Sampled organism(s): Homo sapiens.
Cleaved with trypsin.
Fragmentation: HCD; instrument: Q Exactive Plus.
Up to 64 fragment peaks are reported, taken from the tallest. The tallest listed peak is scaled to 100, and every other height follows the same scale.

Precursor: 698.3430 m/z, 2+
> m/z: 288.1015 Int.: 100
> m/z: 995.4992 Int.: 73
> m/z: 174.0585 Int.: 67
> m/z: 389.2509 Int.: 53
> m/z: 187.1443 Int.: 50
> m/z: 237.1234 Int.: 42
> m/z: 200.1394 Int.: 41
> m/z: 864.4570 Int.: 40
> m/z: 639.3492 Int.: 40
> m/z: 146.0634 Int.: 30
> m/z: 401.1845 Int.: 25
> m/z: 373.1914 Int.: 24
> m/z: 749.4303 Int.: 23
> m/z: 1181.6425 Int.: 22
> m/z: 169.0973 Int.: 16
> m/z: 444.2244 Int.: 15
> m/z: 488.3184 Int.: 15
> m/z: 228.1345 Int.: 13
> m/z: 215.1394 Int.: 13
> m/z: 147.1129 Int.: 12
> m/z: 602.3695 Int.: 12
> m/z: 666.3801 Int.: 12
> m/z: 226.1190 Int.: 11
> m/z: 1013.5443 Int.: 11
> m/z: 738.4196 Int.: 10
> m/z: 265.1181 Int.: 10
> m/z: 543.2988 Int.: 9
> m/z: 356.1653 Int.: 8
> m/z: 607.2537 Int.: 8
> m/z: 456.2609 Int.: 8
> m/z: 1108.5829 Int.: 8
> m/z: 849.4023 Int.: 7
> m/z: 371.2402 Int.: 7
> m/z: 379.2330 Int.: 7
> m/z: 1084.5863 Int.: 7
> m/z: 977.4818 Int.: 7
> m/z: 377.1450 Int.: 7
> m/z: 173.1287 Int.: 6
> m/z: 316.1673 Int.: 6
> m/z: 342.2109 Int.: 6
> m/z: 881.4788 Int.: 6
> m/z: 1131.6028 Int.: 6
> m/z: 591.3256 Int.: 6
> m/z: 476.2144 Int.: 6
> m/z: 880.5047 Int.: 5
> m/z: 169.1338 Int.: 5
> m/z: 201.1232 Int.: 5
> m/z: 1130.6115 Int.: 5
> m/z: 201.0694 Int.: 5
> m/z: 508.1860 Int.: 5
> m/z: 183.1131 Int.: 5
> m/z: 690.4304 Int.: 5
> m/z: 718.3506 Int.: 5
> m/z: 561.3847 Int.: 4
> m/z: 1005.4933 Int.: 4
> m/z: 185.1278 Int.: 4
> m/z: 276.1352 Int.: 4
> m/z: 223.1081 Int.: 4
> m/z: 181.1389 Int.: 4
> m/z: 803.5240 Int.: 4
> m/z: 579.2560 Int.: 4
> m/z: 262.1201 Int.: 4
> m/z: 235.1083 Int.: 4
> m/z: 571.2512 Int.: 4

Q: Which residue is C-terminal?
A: Lysine (K)

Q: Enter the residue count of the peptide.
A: Its length is 10 residues.

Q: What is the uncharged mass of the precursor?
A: 1394.671 Da, the result of (m/z minus 1.00728) times 2.

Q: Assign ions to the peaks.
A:
- 147.1129: y1 +K
- 389.2509: y2 +K[+114.0429]
- 488.3184: y3 +V
- 749.4303: y5 +FN
- 864.4570: y6 +D
- 995.4992: y7 +M
- 1108.5829: y8 +I
- 174.0585: b1 +[+42.0106]-M
- 288.1015: b2 +N
- 401.1845: b3 +I
- 371.2402: y2-H2O
- 977.4818: y7-H2O
- 146.0634: a1
- 373.1914: a3
- 200.1394: internal-NI-CO
- 228.1345: internal-NI
- 262.1201: internal-FN
- 342.2109: internal-VK[+114.0429]
- 377.1450: internal-DFN
- 476.2144: internal-DFNV
- 508.1860: internal-MDFN

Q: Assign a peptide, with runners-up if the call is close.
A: [+42.0106]-MNIMDFNVK[+114.0429]K (prob. 98%)